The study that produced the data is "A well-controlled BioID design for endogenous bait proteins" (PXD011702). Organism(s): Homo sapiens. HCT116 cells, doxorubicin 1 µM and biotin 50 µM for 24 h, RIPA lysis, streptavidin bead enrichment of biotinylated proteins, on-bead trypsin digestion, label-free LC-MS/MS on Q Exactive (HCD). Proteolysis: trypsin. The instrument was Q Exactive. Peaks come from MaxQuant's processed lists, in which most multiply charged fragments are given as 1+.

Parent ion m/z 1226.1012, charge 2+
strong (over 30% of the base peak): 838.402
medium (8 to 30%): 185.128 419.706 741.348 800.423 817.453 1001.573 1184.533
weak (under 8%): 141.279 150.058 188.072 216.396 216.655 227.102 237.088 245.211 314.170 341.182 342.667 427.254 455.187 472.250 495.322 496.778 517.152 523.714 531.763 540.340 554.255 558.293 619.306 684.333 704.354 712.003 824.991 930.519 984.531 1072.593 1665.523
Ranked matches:
  ALELLNYLAALNDDGDLTELGSM	probable, 90%
Mass error: -0.3 ppm
Intensity explained: 28%
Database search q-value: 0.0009
Protein: ATP-dependent RNA helicase DHX15 (DHX15, O43143)
Species: Homo sapiens
Residues the ladder does not order: A1-L2, N6-Y7, L11-G21
Annotation:
150.058: y1
185.128: b2
237.088: y2
314.170: b3
427.254: b4
540.340: b5
800.423: b7-NH3
817.453: b7
930.519: b8
984.531: b9-NH3
1001.573: b9
1072.593: b10